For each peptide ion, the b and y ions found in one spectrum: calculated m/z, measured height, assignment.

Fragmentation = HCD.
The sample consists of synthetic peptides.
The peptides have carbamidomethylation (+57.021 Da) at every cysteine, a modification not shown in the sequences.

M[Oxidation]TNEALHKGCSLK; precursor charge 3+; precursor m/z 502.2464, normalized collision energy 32
(147.113 272) y1+
(249.090 139) b2+
(254.133 5) y4++
(260.197 71) y2+
(346.692 90) y6++
(347.229 53) y3+
(363.133 19) b3+
(407.182 6) b7++
(415.221 413) y7++
(471.763 205) y8++
(492.176 22) b4+
(499.740 11) b9++
(507.282 460) y9++
(563.213 17) b5+
(564.281 536) y5+
(571.803 406) y10++
(623.271 6) b11++
(628.824 999) y11++
(679.348 411) y12++
(692.376 368) y6+
(829.435 233) y7+
(942.519 91) y8+
(998.472 7) b9+
(1013.556 52) y9+
(1142.599 11) y10+

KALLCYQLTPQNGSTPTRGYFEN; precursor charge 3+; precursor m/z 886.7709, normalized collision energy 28
(133.061 433) y1+
(200.139 55) b2+
(262.103 58) y2+
(313.223 76) b3+
(409.172 65) y3+
(426.307 121) b4+
(439.234 55) b7++
(492.233 77) y8++
(542.757 46) y9++
(546.299 90) b9++
(586.338 76) b5+
(744.387 73) b13++
(749.401 159) b6+
(784.360 601) y14++
(877.460 404) b7+
(886.954 999) b16++
(983.458 652) y8+
(990.544 283) b8+
(1084.506 187) y9+
(1091.592 777) b9+
(1125.570 75) b20++
(1171.538 97) y10+
(1199.105 93) b21++
(1228.559 162) y11+
(1342.602 130) y12+

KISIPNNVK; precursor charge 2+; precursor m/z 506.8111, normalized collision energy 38
(147.113 94) y1+
(242.186 55) b2+
(246.181 41) y2+
(270.181 5) b5++
(286.164 5) y5++
(329.218 19) b3+
(360.224 118) y3+
(384.224 7) b7++
(442.302 56) b4+
(474.267 65) y4+
(539.355 6) b5+
(571.320 999) y5+
(653.398 47) b6+
(684.404 59) y6+
(767.441 28) b7+
(771.436 200) y7+
(866.509 6) b8+
(884.520 62) y8+

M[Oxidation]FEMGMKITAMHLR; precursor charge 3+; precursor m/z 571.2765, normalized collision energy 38
(175.119 834) y1+
(213.135 66) y3++
(288.203 113) y2+
(295.111 163) b2+
(424.154 104) b3+
(425.262 168) y3+
(485.287 69) y8++
(556.302 315) y4+
(579.318 61) y10++
(627.340 448) y5+
(644.838 68) y11++
(728.387 999) y6+
(841.471 586) y7+
(969.566 165) y8+
(1157.628 58) y10+